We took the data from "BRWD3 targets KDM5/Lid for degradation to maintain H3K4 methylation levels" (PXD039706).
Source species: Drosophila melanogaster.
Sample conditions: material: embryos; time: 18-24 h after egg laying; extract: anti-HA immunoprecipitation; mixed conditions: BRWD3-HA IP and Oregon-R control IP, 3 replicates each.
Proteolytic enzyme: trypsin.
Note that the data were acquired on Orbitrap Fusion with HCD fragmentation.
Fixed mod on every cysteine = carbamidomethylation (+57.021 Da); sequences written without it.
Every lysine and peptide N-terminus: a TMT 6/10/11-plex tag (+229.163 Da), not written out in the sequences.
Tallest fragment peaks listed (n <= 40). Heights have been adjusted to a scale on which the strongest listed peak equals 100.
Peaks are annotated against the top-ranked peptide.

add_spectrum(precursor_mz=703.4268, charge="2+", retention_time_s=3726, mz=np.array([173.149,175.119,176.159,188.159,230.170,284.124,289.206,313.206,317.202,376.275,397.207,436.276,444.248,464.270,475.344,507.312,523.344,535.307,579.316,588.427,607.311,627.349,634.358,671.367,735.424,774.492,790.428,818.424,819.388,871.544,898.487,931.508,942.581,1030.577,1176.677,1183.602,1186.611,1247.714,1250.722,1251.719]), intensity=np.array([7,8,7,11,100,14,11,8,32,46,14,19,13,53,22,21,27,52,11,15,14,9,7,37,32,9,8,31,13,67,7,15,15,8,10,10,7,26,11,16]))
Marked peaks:
ion	m/z
intact tag	230.17
int. PGE	284.12
a1	289.21
b1	317.20
y1	376.28
int. PGEI	397.21
y6²⁺	436.28
b2	464.27
y2	475.34
a3	507.31
b3	535.31
y3	588.43
b5-H2O	671.37
y5	774.49
a6	790.43
b6	818.42
y6	871.54
b7	931.51
y7	942.58
b8	1030.58
What it could be: {"SFAPGEIVK": "very strong, 99%"}
Mods: only the fixed ones; Elemental formula: C60[13C]8H110N12[15N]2O17; Error: +0.6 ppm; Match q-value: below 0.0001; Organism: Drosophila melanogaster; Measured neutral mass: 1404.839 Da